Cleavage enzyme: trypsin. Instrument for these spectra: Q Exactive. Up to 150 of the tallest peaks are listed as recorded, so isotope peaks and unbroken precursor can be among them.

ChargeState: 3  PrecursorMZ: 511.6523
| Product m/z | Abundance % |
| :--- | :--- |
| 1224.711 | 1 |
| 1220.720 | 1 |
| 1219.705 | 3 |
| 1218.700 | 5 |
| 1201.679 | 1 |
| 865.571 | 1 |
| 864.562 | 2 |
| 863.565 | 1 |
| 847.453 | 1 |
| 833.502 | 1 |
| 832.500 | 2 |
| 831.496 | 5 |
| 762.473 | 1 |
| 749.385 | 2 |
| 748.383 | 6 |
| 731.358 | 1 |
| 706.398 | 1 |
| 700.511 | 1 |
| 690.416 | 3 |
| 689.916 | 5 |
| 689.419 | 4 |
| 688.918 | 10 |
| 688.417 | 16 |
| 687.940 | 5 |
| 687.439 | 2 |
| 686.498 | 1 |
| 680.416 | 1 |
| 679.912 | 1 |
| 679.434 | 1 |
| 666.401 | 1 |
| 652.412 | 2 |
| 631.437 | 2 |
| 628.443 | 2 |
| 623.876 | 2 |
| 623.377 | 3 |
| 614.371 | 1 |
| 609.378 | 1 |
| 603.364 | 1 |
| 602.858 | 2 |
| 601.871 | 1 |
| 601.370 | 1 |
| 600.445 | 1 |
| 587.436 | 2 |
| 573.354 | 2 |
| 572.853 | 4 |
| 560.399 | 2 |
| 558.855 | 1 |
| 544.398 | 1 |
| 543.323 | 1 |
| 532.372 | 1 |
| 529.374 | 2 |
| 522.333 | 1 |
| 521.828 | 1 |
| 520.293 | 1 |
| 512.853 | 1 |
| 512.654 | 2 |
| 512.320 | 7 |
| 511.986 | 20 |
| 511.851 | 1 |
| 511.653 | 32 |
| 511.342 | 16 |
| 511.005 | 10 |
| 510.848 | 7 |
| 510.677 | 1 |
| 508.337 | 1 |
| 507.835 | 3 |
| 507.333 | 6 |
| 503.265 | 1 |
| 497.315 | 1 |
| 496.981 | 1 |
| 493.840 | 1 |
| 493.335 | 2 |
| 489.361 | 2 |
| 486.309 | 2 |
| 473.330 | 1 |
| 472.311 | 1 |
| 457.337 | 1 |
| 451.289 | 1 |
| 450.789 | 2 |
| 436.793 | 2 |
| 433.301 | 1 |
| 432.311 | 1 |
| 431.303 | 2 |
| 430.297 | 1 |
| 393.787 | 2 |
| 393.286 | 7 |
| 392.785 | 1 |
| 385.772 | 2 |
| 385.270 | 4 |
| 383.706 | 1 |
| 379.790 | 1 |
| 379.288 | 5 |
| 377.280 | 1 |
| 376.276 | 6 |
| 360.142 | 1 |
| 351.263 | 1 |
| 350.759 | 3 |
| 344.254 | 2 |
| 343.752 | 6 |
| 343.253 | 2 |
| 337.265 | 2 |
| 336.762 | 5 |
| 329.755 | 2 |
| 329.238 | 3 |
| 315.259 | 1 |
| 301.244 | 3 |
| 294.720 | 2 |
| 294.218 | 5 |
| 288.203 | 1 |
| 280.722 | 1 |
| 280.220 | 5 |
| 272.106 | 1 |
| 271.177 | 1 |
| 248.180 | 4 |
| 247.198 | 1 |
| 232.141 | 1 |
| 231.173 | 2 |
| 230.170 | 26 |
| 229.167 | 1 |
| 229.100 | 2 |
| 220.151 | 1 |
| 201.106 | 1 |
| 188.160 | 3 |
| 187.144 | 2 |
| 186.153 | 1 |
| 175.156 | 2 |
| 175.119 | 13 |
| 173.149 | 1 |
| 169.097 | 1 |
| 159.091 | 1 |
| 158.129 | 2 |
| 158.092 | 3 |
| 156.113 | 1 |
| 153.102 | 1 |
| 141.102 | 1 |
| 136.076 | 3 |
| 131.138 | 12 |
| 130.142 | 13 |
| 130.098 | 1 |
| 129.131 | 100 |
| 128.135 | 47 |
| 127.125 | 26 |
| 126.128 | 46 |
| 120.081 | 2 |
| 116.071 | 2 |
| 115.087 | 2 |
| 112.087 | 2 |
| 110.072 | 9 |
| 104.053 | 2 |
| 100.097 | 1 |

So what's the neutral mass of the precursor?
Neutral mass: 1531.935 Da; formula: (m/z − 1.00728) × 3.

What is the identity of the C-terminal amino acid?
R, that is, arginine.

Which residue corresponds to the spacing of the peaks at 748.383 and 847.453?
The residue mass of valine (V) is 99.068, which matches the gap of 99.070.

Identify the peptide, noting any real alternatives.
[TMT6plex]-VK[TMT6plex]VPMMTLR 99%

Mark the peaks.
y1 (175.12), y2 (288.20), y4 (520.29), y6 (748.38), y7 (847.45), y8(2+) (602.86), b1 (329.24), b2 (686.50), b2(2+) (343.75), b3(2+) (393.29), b5(2+) (507.33), b6(2+) (572.85), b7(2+) (623.38), y1-NH3 (158.09), y2-NH3 (271.18), y4-NH3 (503.27), y6-NH3 (731.36), b4-NH3(2+) (433.30), b7-H2O(2+) (614.37), a1 (301.24), parent(3+) (511.65), int(PMM) (360.14), immonium M (104.05), immonium R-NH3 (112.09), whole tag (230.17), reporter (126.13), reporter (127.13), reporter (128.14), reporter (129.13), reporter (130.14), reporter (131.14), whole tag iso1 (231.17), b2(2+) iso1 (344.25), b3(2+) iso1 (393.79), b5(2+) iso1 (507.84), b5(2+) iso2 (508.34), parent(3+) iso1 (511.99), parent(3+) iso2 (512.32), parent(3+) iso3 (512.65), b6(2+) iso1 (573.35), y8(2+) iso1 (603.36), b7(2+) iso1 (623.88), y6 iso1 (749.39)

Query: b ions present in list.
b1, b2, b3, b5, b6 and b7.

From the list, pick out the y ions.
y1, y2, y4, y6, y7 and y8.

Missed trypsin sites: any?
The missed-cleavage count is 1, with no cut after K2.